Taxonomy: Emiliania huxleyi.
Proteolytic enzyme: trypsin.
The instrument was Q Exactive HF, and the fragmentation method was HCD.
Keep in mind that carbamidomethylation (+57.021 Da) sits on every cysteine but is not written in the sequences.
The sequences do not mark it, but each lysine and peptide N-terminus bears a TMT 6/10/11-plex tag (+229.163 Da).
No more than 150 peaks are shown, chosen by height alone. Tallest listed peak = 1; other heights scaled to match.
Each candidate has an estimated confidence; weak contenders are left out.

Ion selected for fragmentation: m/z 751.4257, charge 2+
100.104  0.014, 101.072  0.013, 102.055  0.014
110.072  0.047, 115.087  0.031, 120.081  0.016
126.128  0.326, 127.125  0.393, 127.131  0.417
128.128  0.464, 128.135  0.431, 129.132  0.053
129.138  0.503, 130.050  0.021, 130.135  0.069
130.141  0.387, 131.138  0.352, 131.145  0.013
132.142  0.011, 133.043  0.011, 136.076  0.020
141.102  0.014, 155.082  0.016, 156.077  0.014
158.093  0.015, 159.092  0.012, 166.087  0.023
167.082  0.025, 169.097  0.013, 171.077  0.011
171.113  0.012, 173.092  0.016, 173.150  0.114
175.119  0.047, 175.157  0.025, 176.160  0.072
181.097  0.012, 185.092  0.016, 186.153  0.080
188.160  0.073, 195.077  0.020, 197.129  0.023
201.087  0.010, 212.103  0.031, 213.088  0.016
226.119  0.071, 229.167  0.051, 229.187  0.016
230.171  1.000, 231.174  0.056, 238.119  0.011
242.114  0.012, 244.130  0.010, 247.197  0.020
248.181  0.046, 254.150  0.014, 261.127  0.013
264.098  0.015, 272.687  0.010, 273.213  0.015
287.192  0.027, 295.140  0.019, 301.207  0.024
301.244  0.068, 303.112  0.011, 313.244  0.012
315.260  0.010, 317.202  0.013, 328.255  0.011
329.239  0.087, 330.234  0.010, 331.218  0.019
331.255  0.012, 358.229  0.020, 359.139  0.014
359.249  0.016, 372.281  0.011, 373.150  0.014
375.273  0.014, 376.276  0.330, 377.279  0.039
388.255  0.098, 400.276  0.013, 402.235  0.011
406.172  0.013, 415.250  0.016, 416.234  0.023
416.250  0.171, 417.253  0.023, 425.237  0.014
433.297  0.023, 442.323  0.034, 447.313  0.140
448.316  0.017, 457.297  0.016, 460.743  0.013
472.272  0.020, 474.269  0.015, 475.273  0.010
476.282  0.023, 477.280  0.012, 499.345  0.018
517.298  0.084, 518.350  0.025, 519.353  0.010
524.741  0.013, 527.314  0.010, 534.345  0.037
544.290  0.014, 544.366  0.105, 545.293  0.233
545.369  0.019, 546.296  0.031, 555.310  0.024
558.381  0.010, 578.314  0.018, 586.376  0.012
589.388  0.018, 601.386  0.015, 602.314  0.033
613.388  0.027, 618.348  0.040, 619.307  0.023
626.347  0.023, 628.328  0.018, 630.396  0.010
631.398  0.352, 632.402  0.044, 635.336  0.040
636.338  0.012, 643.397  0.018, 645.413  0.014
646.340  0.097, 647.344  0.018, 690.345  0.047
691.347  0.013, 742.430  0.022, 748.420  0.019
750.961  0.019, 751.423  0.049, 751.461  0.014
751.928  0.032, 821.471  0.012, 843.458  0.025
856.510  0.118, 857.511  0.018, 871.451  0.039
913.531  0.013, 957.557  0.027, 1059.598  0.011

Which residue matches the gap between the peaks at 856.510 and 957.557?
The separation is 101.047, consistent with threonine (T) at residue mass 101.048.

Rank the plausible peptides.
WETPQPSAK (confidence 99%)

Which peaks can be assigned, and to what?
230.171 -> whole tag, 129.138 -> reporter, 128.128 -> reporter, 128.135 -> reporter, 127.131 -> reporter, 127.125 -> reporter, 130.141 -> reporter, 631.398 -> y4, 131.138 -> reporter, 376.276 -> y1, 126.128 -> reporter, 545.293 -> b2, 416.250 -> b1, 447.313 -> y2, 856.510 -> y6, 388.255 -> a1, 646.340 -> b3, 517.298 -> a2, 130.135 -> reporter, 231.174 -> whole tag iso1, 129.132 -> reporter, 751.423 -> parent^2, 632.402 -> y4 iso1, 618.348 -> a3, 871.451 -> b5, 377.279 -> y1 iso1, 534.345 -> y3, 751.928 -> parent^2 iso1, 546.296 -> b2 iso1, 613.388 -> y4-H2O, 957.557 -> y7, 843.458 -> a5, 417.253 -> b1 iso1, 857.511 -> y6 iso1, 647.344 -> b3 iso1, 628.328 -> b3-H2O, 448.316 -> y2 iso1, 359.249 -> y1-NH3, 102.055 -> immonium E, 101.072 -> immonium Q, 131.145 -> reporter, 159.092 -> immonium W, 132.142 -> reporter iso1

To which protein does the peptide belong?
Orf 104 (orf 104, Q6VED6), residues 80 to 88.

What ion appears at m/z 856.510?
Peak at m/z 856.510, assigned y6: the last 6 residues (PQPSAK), charge 1+.

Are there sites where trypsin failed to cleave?
None present.